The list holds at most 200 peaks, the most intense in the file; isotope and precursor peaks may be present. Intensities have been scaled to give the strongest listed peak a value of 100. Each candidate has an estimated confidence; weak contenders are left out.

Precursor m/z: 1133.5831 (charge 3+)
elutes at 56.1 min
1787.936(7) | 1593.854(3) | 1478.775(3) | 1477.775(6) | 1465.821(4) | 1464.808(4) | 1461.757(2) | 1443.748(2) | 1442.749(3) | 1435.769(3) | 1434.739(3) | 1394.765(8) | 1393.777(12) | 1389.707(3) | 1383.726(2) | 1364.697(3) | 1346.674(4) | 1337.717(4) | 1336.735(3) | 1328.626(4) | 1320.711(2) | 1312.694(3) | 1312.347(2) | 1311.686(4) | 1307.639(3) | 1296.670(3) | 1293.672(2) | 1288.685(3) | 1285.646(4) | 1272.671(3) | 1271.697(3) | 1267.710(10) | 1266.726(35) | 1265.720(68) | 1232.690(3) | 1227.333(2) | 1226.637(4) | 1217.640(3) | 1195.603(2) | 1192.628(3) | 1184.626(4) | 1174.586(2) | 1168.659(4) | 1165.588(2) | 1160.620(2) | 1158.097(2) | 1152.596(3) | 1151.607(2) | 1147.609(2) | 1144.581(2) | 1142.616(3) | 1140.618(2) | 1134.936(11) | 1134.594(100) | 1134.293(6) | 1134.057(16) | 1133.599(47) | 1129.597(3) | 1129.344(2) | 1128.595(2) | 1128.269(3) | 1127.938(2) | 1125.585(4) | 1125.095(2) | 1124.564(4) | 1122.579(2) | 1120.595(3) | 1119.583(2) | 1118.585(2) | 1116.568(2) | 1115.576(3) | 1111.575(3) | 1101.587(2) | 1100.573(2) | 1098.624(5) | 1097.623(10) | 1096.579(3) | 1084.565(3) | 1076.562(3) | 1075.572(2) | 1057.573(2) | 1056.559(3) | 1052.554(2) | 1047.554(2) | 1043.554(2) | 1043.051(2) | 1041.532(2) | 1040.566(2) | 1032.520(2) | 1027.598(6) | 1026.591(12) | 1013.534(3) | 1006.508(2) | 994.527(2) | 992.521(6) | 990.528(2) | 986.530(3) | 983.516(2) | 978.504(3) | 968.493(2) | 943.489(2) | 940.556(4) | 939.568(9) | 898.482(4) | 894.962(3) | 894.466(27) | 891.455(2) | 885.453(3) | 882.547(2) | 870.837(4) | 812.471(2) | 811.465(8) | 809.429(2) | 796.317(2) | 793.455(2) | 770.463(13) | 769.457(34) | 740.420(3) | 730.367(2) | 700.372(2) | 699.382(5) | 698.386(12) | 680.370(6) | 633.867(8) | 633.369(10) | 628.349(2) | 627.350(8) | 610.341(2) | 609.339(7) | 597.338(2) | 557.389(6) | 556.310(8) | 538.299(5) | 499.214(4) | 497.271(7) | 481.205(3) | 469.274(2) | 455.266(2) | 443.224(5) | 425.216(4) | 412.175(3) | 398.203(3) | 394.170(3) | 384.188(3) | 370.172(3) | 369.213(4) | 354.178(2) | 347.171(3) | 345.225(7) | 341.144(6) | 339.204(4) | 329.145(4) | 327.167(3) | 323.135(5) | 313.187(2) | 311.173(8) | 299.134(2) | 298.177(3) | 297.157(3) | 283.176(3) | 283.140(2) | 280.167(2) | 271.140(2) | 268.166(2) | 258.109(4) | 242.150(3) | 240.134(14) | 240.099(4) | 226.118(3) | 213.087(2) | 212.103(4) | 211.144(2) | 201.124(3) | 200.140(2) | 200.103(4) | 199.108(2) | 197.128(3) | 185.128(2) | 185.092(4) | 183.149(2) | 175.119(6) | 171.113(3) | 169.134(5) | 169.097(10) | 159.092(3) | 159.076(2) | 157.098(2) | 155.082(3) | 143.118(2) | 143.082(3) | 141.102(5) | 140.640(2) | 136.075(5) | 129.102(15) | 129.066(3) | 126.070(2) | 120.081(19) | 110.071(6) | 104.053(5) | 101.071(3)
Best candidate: TAAAGALAAISDMDSLFAQEAGAPAASGIPDLVAVR
Assignment confidence: 99%
Other possibilities: none close
Elemental formula: C147H240N40O50S; Calculated monoisotopic mass: 3397.7188 Da; Precursor mass error: +2.6 ppm; Explained intensity: 46%; Cleavages seen: 21 of 35; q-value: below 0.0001; Order not fixed by the main ion series: T1-A6, D14-Q19, P30-V33, A34-V35
Interpreted peaks:
  1265.72 y13
  1266.73 y13 iso1
  769.46 y7
  120.08 immonium F
  240.13 internal-APA
  770.46 y7 iso1
  1393.78 y15
  1026.59 y10
  698.39 b9
  1097.62 y11
  633.37 y13++
  169.10 internal-AP
  939.57 y9
  556.31 b7
  811.47 b10
  633.87 y13++ iso1
  627.35 b8
  311.17 internal-APAA
  609.34 b8-H2O
  497.27 internal-PAASGI
  345.23 y3
  175.12 y1
  1027.60 y10 iso1
  680.37 b9-H2O
  104.05 immonium M
  443.22 b6
  1098.62 y11 iso1
  699.38 b9 iso1
  141.10 internal-AP-CO
  538.30 b7-H2O
  200.10 internal-AQ
  329.15 internal-AQE
  425.22 b6-H2O
  240.10 internal-QE-H2O
  1464.81 y16
  898.48 b11
  1465.82 y16 iso1
  1328.63 b15-H2O
  185.09 internal-PD-CO
  1285.65 y26-H2O++
  258.11 internal-QE
  1168.66 y12
  327.17 internal-PAAS
  384.19 internal-PAASG
  1336.74 y14
  242.15 internal-GAL
  101.07 immonium Q
  226.12 b3-H2O
  155.08 b2-H2O
  143.08 internal-AA
  1013.53 b12
  1593.85 y17
  297.16 b4-H2O
  347.17 internal-FAQ
  171.11 internal-GI
  201.12 internal-IS
  129.07 internal-AG
  183.15 internal-IP-CO
  1116.57 a13
  185.13 internal-AL
  882.55 y8
  793.46 b10-H2O
  1144.58 b13
  271.14 internal-AAAG
  354.18 b5-H2O
  211.14 internal-IP
  812.47 b10 iso1
  628.35 b8 iso1
  159.08 internal-AS
  610.34 b8-H2O iso1
  313.19 internal-AGAL
  213.09 internal-PD
  143.12 internal-GI-CO
  268.17 internal-GIP

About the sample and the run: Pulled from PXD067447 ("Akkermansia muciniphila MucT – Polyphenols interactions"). The sample was taken from Akkermansia muciniphila ATCC BAA-835. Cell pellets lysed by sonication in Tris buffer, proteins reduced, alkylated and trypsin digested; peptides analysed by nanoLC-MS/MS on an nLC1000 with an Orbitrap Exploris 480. Experimental condition: strain: MucT (ATCC BAA-835); material: cells; medium: basal medium; treatment: vehicle control; time: 21 h. Digested with trypsin. Setup: Orbitrap Exploris 480, HCD.